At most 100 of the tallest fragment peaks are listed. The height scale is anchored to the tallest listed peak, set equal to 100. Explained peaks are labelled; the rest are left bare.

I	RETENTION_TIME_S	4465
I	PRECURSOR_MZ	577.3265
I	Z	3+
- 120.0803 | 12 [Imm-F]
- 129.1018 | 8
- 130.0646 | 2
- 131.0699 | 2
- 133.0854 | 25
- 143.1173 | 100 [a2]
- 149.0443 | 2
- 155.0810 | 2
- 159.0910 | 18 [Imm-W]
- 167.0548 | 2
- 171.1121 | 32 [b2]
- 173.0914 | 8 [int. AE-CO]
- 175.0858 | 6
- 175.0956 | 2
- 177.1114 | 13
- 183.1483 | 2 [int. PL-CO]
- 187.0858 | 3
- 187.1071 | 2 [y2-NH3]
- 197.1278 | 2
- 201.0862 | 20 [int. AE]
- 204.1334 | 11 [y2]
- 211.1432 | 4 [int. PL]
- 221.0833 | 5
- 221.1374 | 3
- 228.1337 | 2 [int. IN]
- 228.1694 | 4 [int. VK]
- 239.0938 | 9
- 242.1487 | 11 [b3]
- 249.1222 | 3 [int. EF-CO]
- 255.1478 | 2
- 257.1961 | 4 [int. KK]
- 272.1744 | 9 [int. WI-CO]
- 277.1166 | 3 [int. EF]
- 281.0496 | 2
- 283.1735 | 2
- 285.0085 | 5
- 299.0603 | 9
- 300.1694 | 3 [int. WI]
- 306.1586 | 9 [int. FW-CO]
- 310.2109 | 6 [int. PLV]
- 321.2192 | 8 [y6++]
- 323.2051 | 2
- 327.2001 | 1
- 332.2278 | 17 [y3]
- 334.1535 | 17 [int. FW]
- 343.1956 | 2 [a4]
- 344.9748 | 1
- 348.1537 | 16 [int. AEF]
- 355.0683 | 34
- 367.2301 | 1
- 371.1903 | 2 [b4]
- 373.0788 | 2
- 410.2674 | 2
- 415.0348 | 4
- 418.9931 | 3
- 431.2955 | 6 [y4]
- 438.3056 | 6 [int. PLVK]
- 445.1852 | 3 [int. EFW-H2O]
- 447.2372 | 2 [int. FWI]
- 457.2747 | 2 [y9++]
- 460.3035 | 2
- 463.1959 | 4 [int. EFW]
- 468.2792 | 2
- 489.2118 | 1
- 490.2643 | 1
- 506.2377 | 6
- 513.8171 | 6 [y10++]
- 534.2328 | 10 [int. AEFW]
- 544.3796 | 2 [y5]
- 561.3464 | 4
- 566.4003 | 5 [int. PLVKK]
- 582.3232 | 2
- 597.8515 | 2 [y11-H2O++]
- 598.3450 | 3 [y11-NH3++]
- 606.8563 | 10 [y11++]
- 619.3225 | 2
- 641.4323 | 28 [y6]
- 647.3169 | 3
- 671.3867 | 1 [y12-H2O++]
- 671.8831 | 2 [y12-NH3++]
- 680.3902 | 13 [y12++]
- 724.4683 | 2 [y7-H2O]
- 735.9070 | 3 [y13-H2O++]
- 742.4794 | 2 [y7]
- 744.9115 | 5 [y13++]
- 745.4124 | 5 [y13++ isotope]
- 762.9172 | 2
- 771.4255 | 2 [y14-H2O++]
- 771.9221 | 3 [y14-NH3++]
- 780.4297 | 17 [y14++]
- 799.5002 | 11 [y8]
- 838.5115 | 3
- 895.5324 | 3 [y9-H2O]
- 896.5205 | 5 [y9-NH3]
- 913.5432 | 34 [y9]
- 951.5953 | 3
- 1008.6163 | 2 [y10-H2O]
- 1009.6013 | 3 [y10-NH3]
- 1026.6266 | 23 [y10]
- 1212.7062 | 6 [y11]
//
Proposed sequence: GIAEFWINGTPLVKKG
Reliability: 99%
Modified residues: none; Molecular formula: C82H128N20O21; From protein: Serum amyloid P-component (APCS, P02743); Location: 122-137; Protein's organism: Homo sapiens; Residues whose order the peaks leave open: G1-I2, K15-G16

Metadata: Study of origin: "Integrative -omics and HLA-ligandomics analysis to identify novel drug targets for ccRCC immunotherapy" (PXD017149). Sample organism: Homo sapiens. The workflow contained no protease digestion step. Run on LTQ Orbitrap, fragmented with HCD.